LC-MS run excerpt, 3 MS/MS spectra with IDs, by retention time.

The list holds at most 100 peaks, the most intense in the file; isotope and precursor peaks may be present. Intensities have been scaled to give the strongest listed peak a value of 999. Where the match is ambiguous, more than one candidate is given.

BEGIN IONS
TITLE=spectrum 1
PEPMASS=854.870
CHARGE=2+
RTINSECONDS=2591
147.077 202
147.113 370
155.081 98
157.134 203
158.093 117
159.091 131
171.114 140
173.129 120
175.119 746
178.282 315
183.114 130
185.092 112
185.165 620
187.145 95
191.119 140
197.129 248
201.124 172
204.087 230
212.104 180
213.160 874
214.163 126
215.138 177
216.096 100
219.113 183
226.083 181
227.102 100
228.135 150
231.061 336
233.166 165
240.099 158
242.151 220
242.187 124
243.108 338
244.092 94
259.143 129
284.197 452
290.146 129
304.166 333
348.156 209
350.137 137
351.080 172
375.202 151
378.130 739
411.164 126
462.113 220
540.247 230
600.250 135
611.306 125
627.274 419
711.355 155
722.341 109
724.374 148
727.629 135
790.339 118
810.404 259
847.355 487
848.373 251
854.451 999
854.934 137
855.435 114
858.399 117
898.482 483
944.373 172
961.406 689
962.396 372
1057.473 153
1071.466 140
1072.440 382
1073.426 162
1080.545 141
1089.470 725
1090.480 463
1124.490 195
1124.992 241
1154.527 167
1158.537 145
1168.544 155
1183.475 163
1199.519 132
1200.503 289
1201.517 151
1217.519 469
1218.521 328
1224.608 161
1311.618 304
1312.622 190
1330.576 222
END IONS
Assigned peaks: y1 175.12, y2 290.15, y4 540.25, y5 627.27, y6 790.34, y7 847.36, y8 961.41, y9 1089.47, y10 1217.52, b2 231.06, b3 378.13, y1-NH3 158.09, y8-NH3 944.37, y9-NH3 1072.44, y10-H2O 1199.52, y10-NH3 1200.50, a3 350.14, y9 13C 1090.48, y10-NH3 13C 1201.52, y10 13C 1218.52
Sequence: DDFLQQNGYSSYDR selected as M+1 (99%)
Elemental formula: C73H102N20O28
Precursor neutral mass: 1707.725 Da (M+1 peak)

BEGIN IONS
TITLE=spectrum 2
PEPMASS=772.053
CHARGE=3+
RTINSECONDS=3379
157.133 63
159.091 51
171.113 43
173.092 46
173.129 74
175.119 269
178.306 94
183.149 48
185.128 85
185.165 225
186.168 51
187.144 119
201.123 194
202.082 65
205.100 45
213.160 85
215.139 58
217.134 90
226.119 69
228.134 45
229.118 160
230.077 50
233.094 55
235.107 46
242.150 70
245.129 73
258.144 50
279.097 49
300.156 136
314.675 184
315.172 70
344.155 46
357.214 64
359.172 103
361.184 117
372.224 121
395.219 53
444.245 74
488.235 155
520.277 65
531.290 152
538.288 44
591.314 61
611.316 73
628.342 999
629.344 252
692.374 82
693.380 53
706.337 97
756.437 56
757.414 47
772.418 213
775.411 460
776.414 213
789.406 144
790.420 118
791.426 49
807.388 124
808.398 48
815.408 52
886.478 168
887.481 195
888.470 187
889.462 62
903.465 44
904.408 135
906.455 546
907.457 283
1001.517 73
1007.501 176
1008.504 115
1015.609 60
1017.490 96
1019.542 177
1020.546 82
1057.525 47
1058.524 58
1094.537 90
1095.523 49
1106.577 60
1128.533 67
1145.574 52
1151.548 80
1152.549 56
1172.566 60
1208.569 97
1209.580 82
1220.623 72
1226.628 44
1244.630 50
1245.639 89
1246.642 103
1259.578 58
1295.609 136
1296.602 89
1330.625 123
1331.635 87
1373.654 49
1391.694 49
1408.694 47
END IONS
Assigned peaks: y1 175.12, y3 361.18, y5 531.29, y6 628.34, y6(2+) 314.68, y7 775.41, y9 1007.50, y10 1094.54, y11 1151.55, y12 1208.57, y13 1295.61, b3 357.21, b4 520.28, b5 591.31, b6 706.34, b7 807.39, b8 906.46, b9 1019.54, b10 1106.58, b12 1220.62, b14 1408.69, y3-NH3 344.16, y6-NH3 611.32, b2-H2O 226.12, b9-H2O 1001.52, b11-H2O 1145.57, IA-CO internal 157.13, GI internal 171.11, TV-CO internal 173.13, IA internal 185.13, VL-CO internal 185.17, TV internal 201.12, SGG internal 202.08, TM-CO internal 205.10, VL internal 213.16, FP-CO internal 217.13, DL internal 229.12, TM internal 233.09, YA internal 235.11, GIA internal 242.15, FP internal 245.13, LSG internal 258.14, IAD internal 300.16, VL-CO internal 13C 186.17, y6 13C 629.34, y7 13C 776.41, b7 13C 808.40, b8 13C 907.46, y9 13C 1008.50, b9 13C 1020.55, y11 13C 1152.55, y12 13C 1209.58, y13 13C 1296.60
Sequence: KDLYAN[Deamidated]TVLSGGSTMFPGIADR (99%)
Elemental formula: C101H160N26O34S
Precursor neutral mass: 2313.137 Da

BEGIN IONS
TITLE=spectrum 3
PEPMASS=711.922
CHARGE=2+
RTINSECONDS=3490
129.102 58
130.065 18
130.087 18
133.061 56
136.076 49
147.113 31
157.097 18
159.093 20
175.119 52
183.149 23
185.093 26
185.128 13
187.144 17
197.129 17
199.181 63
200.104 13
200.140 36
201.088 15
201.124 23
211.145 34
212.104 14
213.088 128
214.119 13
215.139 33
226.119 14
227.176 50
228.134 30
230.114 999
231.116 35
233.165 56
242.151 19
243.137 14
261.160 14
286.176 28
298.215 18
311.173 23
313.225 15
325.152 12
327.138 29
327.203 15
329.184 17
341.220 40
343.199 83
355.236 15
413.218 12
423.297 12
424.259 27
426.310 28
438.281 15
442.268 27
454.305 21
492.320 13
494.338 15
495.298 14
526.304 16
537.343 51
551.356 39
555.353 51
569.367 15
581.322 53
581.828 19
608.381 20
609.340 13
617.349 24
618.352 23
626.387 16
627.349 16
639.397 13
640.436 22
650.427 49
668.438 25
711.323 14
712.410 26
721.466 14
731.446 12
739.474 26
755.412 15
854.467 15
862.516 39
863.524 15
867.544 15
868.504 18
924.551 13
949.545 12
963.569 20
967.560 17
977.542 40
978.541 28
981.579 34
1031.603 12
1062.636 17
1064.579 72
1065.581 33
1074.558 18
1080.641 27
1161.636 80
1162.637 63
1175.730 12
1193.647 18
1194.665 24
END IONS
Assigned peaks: y1 133.06, y2 230.11, y3 343.20, y4 442.27, y8 755.41, b2 227.18, b4 341.22, b5 454.31, b6 555.35, b7 668.44, b8 739.47, b9 867.54, b10 924.55, b11 981.58, b12 1080.64, y2-H2O 212.10, y2-NH3 213.09, y4-H2O 424.26, b6-H2O 537.34, b7-H2O 650.43, b8-H2O 721.47, b11-H2O 963.57, b12-H2O 1062.64, b13-H2O 1175.73, a2 199.18, a4 313.23, a5 426.31, GV-CO internal 129.10, GV internal 157.10, LP-CO internal 183.15, IA internal 185.13, IT-CO internal 187.14, IT-H2O internal 197.13, AQ internal 200.10, LP internal 211.15, GGV internal 214.12, IT internal 215.14, LGG internal 228.13, TIA internal 286.18, GGVL internal 327.20, GGIT internal 329.18, y2 13C 231.12
Sequence: LLGGITIAQGGVLPN (99%)
Elemental formula: C64H111N17O19
Precursor neutral mass: 1421.829 Da

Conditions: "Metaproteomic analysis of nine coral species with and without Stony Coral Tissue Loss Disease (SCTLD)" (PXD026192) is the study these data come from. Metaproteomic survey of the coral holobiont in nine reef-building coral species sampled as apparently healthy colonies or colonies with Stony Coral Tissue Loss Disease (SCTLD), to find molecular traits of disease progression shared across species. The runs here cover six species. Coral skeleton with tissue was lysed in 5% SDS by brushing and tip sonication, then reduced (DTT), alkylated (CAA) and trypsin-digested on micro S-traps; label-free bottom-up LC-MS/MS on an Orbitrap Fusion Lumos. Recorded for this sample: organism: Pseudodiploria strigosa; material: coral nubbin (tissue with skeleton). Digestion: trypsin. Data acquired on Orbitrap Fusion Lumos.